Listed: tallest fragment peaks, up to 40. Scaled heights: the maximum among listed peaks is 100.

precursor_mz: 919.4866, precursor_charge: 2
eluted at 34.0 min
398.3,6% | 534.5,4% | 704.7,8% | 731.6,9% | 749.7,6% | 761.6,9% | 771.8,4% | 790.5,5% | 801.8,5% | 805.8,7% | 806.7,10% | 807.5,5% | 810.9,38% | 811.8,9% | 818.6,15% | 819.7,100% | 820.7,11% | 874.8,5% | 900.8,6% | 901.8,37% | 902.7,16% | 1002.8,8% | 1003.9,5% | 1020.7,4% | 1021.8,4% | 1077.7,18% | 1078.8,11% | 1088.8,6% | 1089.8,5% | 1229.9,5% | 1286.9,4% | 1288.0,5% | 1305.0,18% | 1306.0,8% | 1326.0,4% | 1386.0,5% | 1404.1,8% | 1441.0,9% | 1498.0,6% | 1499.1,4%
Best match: SLPHVNIGTIGHVDH[+57.0215]GK, probability 0.55; else SLPHVNIGTIGH[+57.0215]VDHGK, probability 0.10
Positional isomers that this scan does not fully resolve.
Precursor neutral mass: 1836.959 Da
Peaks accounted for (best match): 398.3 -> y_3; 749.7 -> y_6; 806.7 -> y_7; 1020.7 -> y_9; 1077.7 -> y_10; 1305.0 -> y_12; 1404.1 -> y_13; 819.7 -> y_15^2; 534.5 -> b_5; 761.6 -> b_7; 818.6 -> b_8; 1326.0 -> b_13; 1441.0 -> b_14; 731.6 -> y_6-H2O; 1002.8 -> y_9-H2O; 1286.9 -> y_12-H2O; 1288.0 -> y_12-NH3; 1386.0 -> y_13-H2O; 810.9 -> y_15-H2O^2; 801.8 -> b_8-NH3; 901.8 -> b_9-H2O; 807.5 -> y_7+i; 1003.9 -> y_9-H2O+i; 1078.8 -> y_10+i; 1306.0 -> y_12+i

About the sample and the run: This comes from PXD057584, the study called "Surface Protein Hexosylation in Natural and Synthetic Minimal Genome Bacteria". Organisms in this study: Mycoplasmoides genitalium G37 and Mycoplasma mycoides subsp. capri str. GM12. The protease here was trypsin. The data come from LTQ Orbitrap Velos Pro. MS2 resolution: low (0.5 m/z tolerance).